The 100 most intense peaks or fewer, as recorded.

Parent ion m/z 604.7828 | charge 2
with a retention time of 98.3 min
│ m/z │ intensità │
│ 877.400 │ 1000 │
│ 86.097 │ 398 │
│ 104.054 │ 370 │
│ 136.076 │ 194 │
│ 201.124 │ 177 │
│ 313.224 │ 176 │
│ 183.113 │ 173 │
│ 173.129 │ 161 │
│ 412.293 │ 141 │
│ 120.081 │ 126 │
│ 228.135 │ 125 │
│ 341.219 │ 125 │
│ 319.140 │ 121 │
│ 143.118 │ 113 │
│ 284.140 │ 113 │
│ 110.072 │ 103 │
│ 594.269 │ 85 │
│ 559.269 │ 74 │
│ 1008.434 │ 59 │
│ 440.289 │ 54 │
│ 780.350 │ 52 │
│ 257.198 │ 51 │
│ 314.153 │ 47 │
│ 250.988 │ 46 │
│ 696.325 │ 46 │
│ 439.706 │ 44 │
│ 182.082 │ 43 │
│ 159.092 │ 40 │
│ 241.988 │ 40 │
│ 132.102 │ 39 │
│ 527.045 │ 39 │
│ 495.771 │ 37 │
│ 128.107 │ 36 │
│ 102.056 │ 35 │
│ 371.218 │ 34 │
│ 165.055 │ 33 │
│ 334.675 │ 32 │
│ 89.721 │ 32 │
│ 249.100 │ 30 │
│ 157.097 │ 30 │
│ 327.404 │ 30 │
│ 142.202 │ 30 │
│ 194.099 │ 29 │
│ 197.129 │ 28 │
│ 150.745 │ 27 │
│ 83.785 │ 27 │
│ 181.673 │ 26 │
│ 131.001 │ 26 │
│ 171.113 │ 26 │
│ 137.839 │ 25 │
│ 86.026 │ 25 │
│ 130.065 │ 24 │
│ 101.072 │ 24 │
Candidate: VTMPWFQHY, probability 0.99
Molecular formula: C59H77N13O13S; Calculated monoisotopic mass: 1207.5485 Da; Mass error: +2.1 ppm; Share of listed intensity explained: 60%; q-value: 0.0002
Ion assignments:
mz,ion
101.072,imm. Q
104.054,imm. M
110.072,imm. H
120.081,imm. F
136.076,imm. Y
159.092,imm. W
173.129,a2
182.082,y1
183.113,b2-H2O
201.124,b2
284.140,int PW
314.153,b3-H2O
319.140,y2
559.269,int PWFQ
594.269,y4
696.325,int PWFQH
780.350,y5
877.400,y6
1008.434,y7

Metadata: Taxon: Homo sapiens. Tumor homogenized in CHAPS lysis buffer; MHC class I peptides immunoprecipitated with W6/32 antibody beads, dried; nano-LC C18 56-min gradient on Q Exactive HF, data-dependent top-20 MS/MS. Sample conditions: material: ovarian tumor tissue; clinical group: high-grade serous ovarian carcinoma; extract: MHC class I immunoprecipitated peptides (W6/32). No protease was used to prepare these peptides. MS/MS acquired on Q Exactive HF.